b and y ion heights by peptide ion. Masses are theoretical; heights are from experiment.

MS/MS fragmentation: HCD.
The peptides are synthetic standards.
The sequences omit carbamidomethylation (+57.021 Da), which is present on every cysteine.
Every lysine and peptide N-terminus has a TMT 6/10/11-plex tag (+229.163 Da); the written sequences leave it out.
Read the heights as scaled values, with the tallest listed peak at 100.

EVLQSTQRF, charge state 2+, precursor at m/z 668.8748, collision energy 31
[586.335,100] b8^2, [699.424,74] b4, [978.537,73] y8, [359.213,60] b1, [571.365,60] b3
[458.281,53] b2, [879.468,53] y7, [786.456,42] b5, [766.384,33] y6, [887.504,28] b6
[638.326,26] y5, [1015.562,21] b7, [551.294,13] y4, [166.086,8] y1, [322.187,8] y2
[450.246,7] y3

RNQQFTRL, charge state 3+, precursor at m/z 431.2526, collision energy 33
[536.319,100] y4, [389.251,92] y3, [502.777,58] b6^2, [378.719,50] b4^2, [452.254,50] b5^2
[500.314,38] b2, [250.661,35] b2^2, [193.639,27] b1^2, [314.690,27] b3^2, [664.378,27] y5
[288.203,19] y2, [132.102,15] y1, [792.436,12] y6, [268.663,8] y4^2, [386.271,8] b1
[628.373,4] b3, [906.479,4] y7

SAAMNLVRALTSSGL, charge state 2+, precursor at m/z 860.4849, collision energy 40
[704.360,100] b5, [817.444,75] b6, [459.276,63] b3, [317.202,53] b1, [388.239,52] b2
[804.457,41] y8, [590.317,33] b4, [916.512,24] b7, [536.810,22] b8^2, [1332.730,17] y13
[903.526,15] y9, [1130.653,15] y11, [1261.693,15] y12, [1403.767,14] y14, [189.123,13] y2
[132.102,10] y1, [276.155,9] y3, [572.329,8] b9^2, [794.938,7] b14^2, [1016.610,7] y10
[679.395,6] b11^2

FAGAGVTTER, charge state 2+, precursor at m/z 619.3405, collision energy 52
[175.119,100] y1, [633.356,69] b5, [505.297,51] b3, [576.334,42] b4, [377.239,38] b1
[448.276,23] b2, [304.162,10] y2, [732.424,7] b6, [405.209,6] y3, [790.405,4] y8
[861.442,3] y9, [662.347,2] y6

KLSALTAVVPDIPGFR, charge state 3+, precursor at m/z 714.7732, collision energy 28
[671.447,100] b9^2, [621.913,79] b8^2, [801.425,54] y7, [589.346,43] y5, [572.379,42] b7^2
[777.487,35] b11^2, [536.860,19] b6^2, [486.336,15] b5^2, [900.494,13] y8, [401.216,11] y7^2
[429.794,7] b4^2, [999.562,7] y9, [476.262,6] y4, [450.751,4] y8^2, [1070.599,4] y10
[1171.647,4] y11, [394.276,3] b3^2, [175.119,2] y1, [704.373,2] y6, [834.029,2] b12^2
[1242.819,2] b8, [350.760,1] b2^2, [971.665,1] b5, [1143.750,1] b7